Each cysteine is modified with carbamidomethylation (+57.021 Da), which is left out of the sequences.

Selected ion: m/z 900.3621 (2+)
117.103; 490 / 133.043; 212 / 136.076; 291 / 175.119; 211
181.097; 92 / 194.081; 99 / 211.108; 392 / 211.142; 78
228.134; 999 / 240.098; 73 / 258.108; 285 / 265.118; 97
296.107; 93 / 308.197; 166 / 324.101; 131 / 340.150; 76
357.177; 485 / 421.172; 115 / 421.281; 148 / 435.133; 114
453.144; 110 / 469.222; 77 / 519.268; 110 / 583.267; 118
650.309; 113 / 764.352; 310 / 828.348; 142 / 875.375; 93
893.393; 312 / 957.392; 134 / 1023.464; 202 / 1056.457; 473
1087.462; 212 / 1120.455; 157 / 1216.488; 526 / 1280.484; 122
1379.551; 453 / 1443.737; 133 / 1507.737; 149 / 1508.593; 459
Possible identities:
1. VQEYCYENMNFM[+15.9949]R (confidence 99%)
Mods: oxidation on M12
Elemental formula: C76H110N20O25S3
Precursor error: -0.9 ppm
Backbone bonds with an ion: 9 of 12
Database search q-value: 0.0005
Precursor neutral mass: 1798.710 Da
Interpreted peaks: 228.134 (b2); 1216.488 (y9-64); 357.177 (b3); 1056.457 (y8-64); 1508.593 (y11-64); 1379.551 (y10-64); 211.108 (b2-17); 893.393 (y7-64); 764.352 (y6-64); 136.076 (Imm-Y); 133.043 (Imm-C(cam)); 175.119 (y1); 1120.455 (y8); 828.348 (y6); 957.392 (y7); 1280.484 (y9); 583.267 (y4); 421.172 (int(QEY)); 435.133 (int(EYC-18)); 650.309 (y5-64); 453.144 (int(EYC)); 519.268 (y4-64); 469.222 (y3); 340.150 (b3-17)

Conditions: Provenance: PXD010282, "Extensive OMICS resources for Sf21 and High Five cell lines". Organisms in this study: Spodoptera frugiperda and Trichoplusia ni. Sample conditions: strain: Sf21; material: cells; extract: tryptic peptides, high pH reversed-phase prefractionated; method: MaxQuant Andromeda peak list, HCD FTMS. Digestion: trypsin. Where isotope peaks gave a fragment's charge, it was converted to its singly charged m/z.